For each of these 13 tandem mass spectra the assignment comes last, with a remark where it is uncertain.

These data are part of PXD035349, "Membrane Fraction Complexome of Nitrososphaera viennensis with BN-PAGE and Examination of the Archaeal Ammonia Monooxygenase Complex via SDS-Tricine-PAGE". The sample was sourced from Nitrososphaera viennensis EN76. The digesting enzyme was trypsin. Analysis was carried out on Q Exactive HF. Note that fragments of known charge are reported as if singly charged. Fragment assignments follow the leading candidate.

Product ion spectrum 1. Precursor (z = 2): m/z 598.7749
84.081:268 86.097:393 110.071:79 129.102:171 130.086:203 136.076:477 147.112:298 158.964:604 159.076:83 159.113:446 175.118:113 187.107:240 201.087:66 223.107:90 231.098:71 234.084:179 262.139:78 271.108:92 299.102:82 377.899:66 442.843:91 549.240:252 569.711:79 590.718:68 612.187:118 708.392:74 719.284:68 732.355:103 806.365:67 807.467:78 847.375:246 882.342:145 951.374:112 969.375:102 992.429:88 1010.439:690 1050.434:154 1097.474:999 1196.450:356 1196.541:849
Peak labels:
147.112 → y1 +K
732.355 → y6
847.375 → y7 +D
1010.439 → y8 +Y
1097.474 → y9 +S
549.240 → y9²⁺
187.107 → b2 +VS
1050.434 → b9
129.102 → y1-H2O
130.086 → y1-NH3
992.429 → y8-H2O
159.113 → a2
1196.541 → p
84.081 → immonium K-NH3
136.076 → immonium Y
Call: VSYDFTVTDK with a sodium ion in place of a proton (+21.982 Da) (unlocalised)
P(correct): 0.90

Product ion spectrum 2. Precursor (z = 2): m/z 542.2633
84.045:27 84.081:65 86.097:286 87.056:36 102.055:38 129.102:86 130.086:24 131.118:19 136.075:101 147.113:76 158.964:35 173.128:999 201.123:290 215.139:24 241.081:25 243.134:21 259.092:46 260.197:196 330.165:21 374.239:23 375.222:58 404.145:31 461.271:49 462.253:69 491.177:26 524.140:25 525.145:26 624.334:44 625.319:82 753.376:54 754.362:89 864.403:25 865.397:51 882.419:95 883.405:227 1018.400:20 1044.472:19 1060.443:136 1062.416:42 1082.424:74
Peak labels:
147.113 → y1 +K
260.197 → y2 +L
375.222 → y3 +N[Deamidated]
462.253 → y4 +S
625.319 → y5 +Y
754.362 → y6 +E
883.405 → y7 +E
201.123 → b2 +SL
330.165 → b3 +E
129.102 → y1-H2O
130.086 → y1-NH3
865.397 → y7-H2O
173.128 → a2
215.139 → int LE-CO
241.081 → int EE-H2O
243.134 → int LE
259.092 → int EE
84.045 → immonium E-H2O
84.081 → immonium K-NH3
86.097 → immonium L/I
102.055 → immonium E
136.075 → immonium Y
Call: SLEEYSN[Deamidated]LK
P(correct): 0.95

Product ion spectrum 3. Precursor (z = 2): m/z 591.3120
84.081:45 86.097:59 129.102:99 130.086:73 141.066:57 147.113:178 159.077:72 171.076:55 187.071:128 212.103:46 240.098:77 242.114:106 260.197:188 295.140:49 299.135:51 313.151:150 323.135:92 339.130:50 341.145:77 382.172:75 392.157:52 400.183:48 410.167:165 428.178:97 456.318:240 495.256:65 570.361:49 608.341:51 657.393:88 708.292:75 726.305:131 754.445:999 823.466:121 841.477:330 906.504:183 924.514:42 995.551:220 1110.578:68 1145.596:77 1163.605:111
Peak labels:
147.113 → y1 +K
260.197 → y2 +L
456.318 → y4 +PV
570.361 → y5 +N
657.393 → y6 +S
754.445 → y7 +P
841.477 → y8 +S
924.514 → y9 +T[Dehydrated]
995.551 → y10 +A
1110.578 → y11 +D
187.071 → b2 +AD
341.145 → b4 +AT[Dehydrated]
428.178 → b5 +S
726.305 → b8 +PSN
129.102 → y1-H2O
130.086 → y1-NH3
823.466 → y8-H2O
906.504 → y9-H2O
240.098 → b3-H2O
323.135 → b4-H2O
410.167 → b5-H2O
708.292 → b8-H2O
159.077 → a2
313.151 → a4
400.183 → a5
171.076 → int T[Dehydrated]S
212.103 → int NP
242.114 → int AT[Dehydrated]S
299.135 → int PSN
495.256 → int PSNPV
608.341 → int PSNPVL
84.081 → immonium K-NH3
86.097 → immonium L/I
Call: ADAT[Dehydrated]SPSNPVLK
P(correct): 0.85

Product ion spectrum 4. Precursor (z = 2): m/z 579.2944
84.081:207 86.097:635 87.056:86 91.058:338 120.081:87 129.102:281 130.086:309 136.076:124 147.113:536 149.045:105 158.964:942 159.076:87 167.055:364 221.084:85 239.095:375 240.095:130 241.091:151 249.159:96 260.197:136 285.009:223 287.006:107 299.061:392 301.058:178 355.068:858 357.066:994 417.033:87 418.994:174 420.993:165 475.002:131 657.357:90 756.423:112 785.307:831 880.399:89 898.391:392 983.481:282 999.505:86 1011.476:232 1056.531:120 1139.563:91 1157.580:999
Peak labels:
147.113 → y1 +K
260.197 → y2 +L
657.357 → y5 +FD[Cation:Na]L
756.423 → y6 +V
999.505 → y8 +NE
1056.531 → y9 +G
159.076 → b2 +TG
785.307 → b7
898.391 → b8 +L
1011.476 → b9 +L
129.102 → y1-H2O
130.086 → y1-NH3
983.481 → a9
1157.580 → p
84.081 → immonium K-NH3
86.097 → immonium L/I
87.056 → immonium N
120.081 → immonium F
Call: TGNEVFDLLK, carrying a sodium ion in place of a proton (+21.982 Da) at an undetermined site
P(correct): 0.90

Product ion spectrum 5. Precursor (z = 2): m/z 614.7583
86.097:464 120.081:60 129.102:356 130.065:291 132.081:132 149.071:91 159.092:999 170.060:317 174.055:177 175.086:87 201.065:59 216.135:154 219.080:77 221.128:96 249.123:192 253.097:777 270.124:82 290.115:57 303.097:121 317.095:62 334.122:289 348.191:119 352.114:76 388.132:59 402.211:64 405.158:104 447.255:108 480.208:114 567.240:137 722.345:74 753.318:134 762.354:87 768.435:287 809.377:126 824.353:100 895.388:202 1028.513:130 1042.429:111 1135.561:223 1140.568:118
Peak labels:
352.114 → y2 +W[Dioxidation]D
480.208 → y3 +K
567.240 → y4 +S
753.318 → y5 +W
824.353 → y6 +A
895.388 → y7 +A
1042.429 → y8 +M[Oxidation]
334.122 → b2 +WM[Oxidation]
405.158 → b3 +A
270.124 → b2-CH4SO
290.115 → int M[Oxidation]AA
402.211 → int WSK
159.092 → immonium W
Call: WM[Oxidation]AAWSKW[Dioxidation]D
P(correct): 0.90

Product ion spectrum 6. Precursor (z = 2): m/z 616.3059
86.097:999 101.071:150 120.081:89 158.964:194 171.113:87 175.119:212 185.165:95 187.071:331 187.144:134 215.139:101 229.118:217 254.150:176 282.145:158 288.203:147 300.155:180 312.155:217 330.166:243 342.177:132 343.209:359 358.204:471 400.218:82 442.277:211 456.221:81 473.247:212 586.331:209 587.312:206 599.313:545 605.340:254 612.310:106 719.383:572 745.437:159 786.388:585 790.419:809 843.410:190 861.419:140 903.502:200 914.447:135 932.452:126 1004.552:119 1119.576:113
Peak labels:
175.119 → y1 +R
473.247 → y4 +NPS
586.331 → y5 +L
861.419 → y7 +GW[Dioxidation]
932.452 → y8 +A
187.071 → b2 +EG
300.155 → b3 +I
342.177 → y3-NH3
456.221 → y4-NH3
786.388 → y6-H2O
843.410 → y7-H2O
914.447 → y8-H2O
282.145 → b3-H2O
86.097 → immonium L/I
Call: EGIAGW[Dioxidation]LNPSR
P(correct): 0.85

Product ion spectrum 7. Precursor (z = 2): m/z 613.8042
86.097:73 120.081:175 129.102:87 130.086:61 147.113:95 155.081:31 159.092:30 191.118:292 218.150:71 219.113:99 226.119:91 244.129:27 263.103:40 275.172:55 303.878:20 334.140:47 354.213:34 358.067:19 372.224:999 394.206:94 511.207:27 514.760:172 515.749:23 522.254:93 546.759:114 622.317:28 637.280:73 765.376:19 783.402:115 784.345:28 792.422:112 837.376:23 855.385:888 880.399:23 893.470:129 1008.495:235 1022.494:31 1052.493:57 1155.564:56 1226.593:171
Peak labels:
147.113 → y1 +K
218.150 → y2 +A
275.172 → y3 +G
372.224 → y4 +P
622.317 → y6 +ID[Cation:Na]
792.422 → y8 +GL
893.470 → y9 +T
1008.495 → y10 +D
1155.564 → y11 +F
219.113 → b2 +AF
334.140 → b3 +D
855.385 → b8
129.102 → y1-H2O
130.086 → y1-NH3
354.213 → y4-H2O
837.376 → b8-H2O
191.118 → a2
155.081 → int PG
226.119 → int PGA
263.103 → int FD
86.097 → immonium L/I
120.081 → immonium F
Call: AFDTGLIDPGAK, carrying a sodium ion in place of a proton (+21.982 Da) at an undetermined site
P(correct): 0.90

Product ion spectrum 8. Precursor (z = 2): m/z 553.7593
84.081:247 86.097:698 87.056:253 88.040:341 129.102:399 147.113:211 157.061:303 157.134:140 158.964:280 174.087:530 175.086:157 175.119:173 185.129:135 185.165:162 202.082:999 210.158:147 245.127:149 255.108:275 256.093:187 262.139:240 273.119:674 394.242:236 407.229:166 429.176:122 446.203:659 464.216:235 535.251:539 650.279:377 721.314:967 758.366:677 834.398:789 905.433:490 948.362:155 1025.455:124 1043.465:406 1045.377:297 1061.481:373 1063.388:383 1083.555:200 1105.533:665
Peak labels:
147.113 → y1 +K
262.139 → y2 +D
464.216 → y3 +W[Oxidation]
535.251 → y4 +A
650.279 → y5 +D
721.314 → y6 +A
834.398 → y7 +L
905.433 → y8 +A
202.082 → b2 +NS
273.119 → b3 +A
129.102 → y1-H2O
446.203 → y3-H2O
255.108 → b3-H2O
256.093 → b3-NH3
87.056 → a1
174.087 → a2
245.127 → a3
157.134 → int AL-CO
185.129 → int AL
84.081 → immonium K-NH3
86.097 → immonium L/I
88.040 → immonium D
Call: NSALADAW[Oxidation]DK
P(correct): 0.90

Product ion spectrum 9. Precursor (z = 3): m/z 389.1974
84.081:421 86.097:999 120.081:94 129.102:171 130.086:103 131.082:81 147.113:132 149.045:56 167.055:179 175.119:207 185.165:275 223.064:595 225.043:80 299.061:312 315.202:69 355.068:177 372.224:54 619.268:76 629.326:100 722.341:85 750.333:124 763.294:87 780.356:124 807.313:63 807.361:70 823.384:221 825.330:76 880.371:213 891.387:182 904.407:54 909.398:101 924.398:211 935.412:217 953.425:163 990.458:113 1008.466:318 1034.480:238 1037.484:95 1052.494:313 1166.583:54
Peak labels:
147.113 → y1 +K
315.202 → y3 +PA
953.425 → y9
1052.494 → y10 +V
750.333 → b7
129.102 → y1-H2O
130.086 → y1-NH3
935.412 → y9-H2O
1034.480 → y10-H2O
185.165 → a2
722.341 → a7
84.081 → immonium K-NH3
86.097 → immonium L/I
Call: LVELGAETPAK and a calcium ion in place of two protons (+37.947 Da), position not fixed by the fragments
P(correct): 0.90

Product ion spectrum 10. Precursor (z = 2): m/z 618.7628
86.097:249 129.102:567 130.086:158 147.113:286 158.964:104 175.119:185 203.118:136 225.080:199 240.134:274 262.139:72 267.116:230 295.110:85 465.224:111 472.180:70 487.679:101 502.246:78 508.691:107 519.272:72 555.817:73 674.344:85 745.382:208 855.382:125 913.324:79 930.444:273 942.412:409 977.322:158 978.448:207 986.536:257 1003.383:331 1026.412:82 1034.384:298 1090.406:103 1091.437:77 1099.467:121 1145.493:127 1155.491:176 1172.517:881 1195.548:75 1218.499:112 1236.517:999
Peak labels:
147.113 → y1 +K
855.382 → y8
942.412 → y9 +S
295.110 → b2 +M[Oxidation]F
977.322 → b9
1090.406 → b10 +I
129.102 → y1-H2O
130.086 → y1-NH3
913.324 → b9-CH4SO
1026.412 → b10-CH4SO
267.116 → a2
1236.517 → p
86.097 → immonium L/I
Call: M[Oxidation]FSGDEQSGIK plus a sodium ion in place of a proton (+21.982 Da), site not determined
P(correct): 0.40

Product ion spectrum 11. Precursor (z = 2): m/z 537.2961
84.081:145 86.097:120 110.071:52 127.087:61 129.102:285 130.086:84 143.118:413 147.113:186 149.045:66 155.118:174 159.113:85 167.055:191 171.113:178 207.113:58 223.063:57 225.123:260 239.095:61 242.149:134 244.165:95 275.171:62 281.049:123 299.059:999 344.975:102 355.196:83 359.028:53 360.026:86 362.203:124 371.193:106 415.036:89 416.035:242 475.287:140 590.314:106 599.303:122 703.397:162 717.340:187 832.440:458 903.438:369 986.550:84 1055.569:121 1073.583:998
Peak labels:
147.113 → y1 +K
275.171 → y3 +GA
362.203 → y4 +S
475.287 → y5 +I
590.314 → y6 +D
703.397 → y7 +I
832.440 → y8 +E
242.149 → b2 +[Delta:H(2)C(2)]-SK
371.193 → b3 +E
599.303 → b5 +ID
129.102 → y1-H2O
130.086 → y1-NH3
225.123 → b2-NH3
1073.583 → p
84.081 → immonium K-NH3
86.097 → immonium L/I
Call: [Delta:H(2)C(2)]-SKEIDISGAK
P(correct): 0.45

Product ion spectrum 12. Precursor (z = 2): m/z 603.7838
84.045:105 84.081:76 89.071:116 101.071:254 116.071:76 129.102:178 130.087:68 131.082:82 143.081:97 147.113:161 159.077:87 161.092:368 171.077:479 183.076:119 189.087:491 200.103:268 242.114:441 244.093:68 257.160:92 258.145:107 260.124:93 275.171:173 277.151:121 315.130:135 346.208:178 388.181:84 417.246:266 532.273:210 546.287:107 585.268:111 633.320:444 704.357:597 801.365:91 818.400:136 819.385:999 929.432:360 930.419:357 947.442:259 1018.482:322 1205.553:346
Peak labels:
147.113 → y1 +K
275.171 → y2 +Q
346.208 → y3 +A
417.246 → y4 +A
532.273 → y5 +D
633.320 → y6 +T
704.357 → y7 +A
819.385 → y8 +N[Deamidated]
947.442 → y9 +Q
1018.482 → y10 +A
189.087 → b2 +TS
260.124 → b3 +A
388.181 → b4 +Q
129.102 → y1-H2O
130.087 → y1-NH3
257.160 → y2-H2O
258.145 → y2-NH3
929.432 → y9-H2O
930.419 → y9-NH3
171.077 → b2-H2O
242.114 → b3-H2O
161.092 → a2
131.082 → int SA-CO
143.081 → int AA
159.077 → int SA
200.103 → int AQ
244.093 → int QN[Deamidated]
315.130 → int AQN[Deamidated]
84.045 → immonium Q-NH3
84.081 → immonium K-NH3
101.071 → immonium Q
Call: TSAQN[Deamidated]ATDAAQK
P(correct): 0.99

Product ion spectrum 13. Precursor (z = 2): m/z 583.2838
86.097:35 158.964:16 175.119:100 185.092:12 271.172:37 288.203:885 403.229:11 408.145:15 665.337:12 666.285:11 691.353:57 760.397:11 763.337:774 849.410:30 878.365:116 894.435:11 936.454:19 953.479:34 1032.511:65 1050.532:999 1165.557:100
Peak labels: no assignments
Call: unidentified